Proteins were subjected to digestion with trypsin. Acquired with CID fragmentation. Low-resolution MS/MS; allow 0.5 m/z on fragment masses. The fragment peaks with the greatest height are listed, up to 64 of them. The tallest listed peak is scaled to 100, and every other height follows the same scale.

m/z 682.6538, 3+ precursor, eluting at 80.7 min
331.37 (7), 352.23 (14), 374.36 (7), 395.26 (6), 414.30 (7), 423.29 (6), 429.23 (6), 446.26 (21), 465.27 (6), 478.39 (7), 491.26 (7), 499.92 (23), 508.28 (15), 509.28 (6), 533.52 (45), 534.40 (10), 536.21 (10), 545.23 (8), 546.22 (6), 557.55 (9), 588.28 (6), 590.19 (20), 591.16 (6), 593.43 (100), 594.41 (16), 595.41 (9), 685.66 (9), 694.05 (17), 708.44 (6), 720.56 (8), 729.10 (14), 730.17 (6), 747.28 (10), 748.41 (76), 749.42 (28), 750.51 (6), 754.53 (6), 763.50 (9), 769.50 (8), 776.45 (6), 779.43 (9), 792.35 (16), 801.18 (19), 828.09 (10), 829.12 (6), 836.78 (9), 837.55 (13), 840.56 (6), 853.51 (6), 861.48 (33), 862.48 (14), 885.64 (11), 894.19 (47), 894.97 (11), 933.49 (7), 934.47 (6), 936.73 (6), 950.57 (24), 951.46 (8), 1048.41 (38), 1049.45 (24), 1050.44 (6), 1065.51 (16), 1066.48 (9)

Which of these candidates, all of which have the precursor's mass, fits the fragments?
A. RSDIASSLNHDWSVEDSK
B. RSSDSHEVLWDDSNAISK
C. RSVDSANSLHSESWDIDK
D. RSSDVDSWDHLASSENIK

D, peptide RSSDVDSWDHLASSENIK. In terms of matched b and y ions, the counts are 3 for A, 5 for B, 9 for C and 20 for D.

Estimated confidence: confident, 99%
Fragment ions: 590.19 is y5+, 748.41 is y7+, 861.48 is y8+, 499.92 is y9++, 557.55 is y10++, 694.05 is y12++, 801.18 is y14++, 446.26 is b4+, 545.23 is b5+, 747.28 is b7+, 933.49 is b8+, 1048.41 is b9+, 593.43 is b10++, 729.10 is b13++, 836.78 is b15++, 894.19 is b16++, 950.57 is b17++, 429.23 is b4-NH3+, 763.50 is b14-H2O++, 828.09 is b15-H2O++, 591.16 is y5+ isotope, 749.42 is y7+ isotope, 862.48 is y8+ isotope, 1049.45 is b9+ isotope